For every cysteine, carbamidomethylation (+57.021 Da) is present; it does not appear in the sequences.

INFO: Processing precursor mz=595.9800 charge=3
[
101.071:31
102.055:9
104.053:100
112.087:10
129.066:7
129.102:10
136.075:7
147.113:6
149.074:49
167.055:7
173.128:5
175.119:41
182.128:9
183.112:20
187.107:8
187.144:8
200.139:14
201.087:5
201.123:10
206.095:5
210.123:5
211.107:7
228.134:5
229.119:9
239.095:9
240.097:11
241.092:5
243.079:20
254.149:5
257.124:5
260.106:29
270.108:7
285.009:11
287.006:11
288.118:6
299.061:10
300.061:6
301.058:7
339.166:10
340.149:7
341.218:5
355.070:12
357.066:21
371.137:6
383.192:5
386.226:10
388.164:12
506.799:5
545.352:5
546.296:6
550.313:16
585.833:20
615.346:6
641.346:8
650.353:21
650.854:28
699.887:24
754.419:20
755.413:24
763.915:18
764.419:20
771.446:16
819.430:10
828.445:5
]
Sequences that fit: {"MQQVEASLQPETLRR": "firm"}
Formula: C74H128N24O25S
Theoretical neutral mass: 1784.9203 Da
Share of listed intensity explained: 66%
Bonds covered: 9 of 14
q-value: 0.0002
Residues the ladder does not order: M1-Q2, L8-Q9, P10-E11, T12-R14
Fragment annotation:
- y1, 175.119
- y4, 545.352
- y6, 771.446
- y6++, 386.226
- y8++, 506.799
- y9++, 550.313
- y10++, 585.833
- y11++, 650.353
- y12++, 699.887
- y13++, 763.915
- b2, 260.106
- b3, 388.164
- y6-NH3, 754.419
- y11-H2O++, 641.346
- y14-NH3++, 819.430
- b2-NH3, 243.079
- b3-NH3, 371.137
- SL-CO internal, 173.128
- SL-H2O internal, 183.112
- QV-CO internal, 200.139
- EA internal, 201.087
- SL internal, 201.123
- VE-H2O internal, 211.107
- QV internal, 228.134
- VE internal, 229.119
- QQ internal, 257.124
- EAS-H2O internal, 270.108
- EAS internal, 288.118
- immonium Q, 101.071
- immonium E, 102.055
- immonium M, 104.053
- immonium R-NH3, 112.087
- y11++ 13C, 650.854
- y13++ 13C, 764.419

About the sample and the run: Origin (species): Rattus norvegicus. Recorded for this sample: method: nanoLC-MS/MS, data-dependent acquisition, label-free. The enzyme used for digestion was trypsin.